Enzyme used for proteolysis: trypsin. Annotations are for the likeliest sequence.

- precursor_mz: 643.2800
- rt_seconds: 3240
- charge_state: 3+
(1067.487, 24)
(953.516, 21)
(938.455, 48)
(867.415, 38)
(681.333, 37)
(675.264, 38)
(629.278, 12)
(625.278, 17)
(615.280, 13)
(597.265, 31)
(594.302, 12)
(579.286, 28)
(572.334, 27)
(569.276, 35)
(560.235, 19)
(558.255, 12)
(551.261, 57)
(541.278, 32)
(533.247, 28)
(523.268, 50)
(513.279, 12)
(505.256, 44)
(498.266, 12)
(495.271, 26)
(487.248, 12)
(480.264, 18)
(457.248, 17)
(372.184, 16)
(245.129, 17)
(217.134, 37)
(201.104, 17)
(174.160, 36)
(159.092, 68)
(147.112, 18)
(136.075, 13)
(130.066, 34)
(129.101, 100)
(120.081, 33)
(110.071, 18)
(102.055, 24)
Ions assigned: 102.055 E immonium; 110.071 H immonium; 120.081 F immonium; 129.101 y1-H2O; 136.075 Y immonium; 147.112 y1; 159.092 W immonium; 217.134 a2; 245.129 b2; 457.248 y3; 560.235 b5; 594.302 y4; 675.264 b6; 681.333 y5; 867.415 y6; 938.455 y7; 1067.487 y8
Best match: PFAEDDWEAWSHFYK
Conf.: near certain
Modified residues: none
Calculated monoisotopic mass: 1926.8213 Da
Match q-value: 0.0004
Order taken from the database: P1-F2, A3-D5, F13-Y14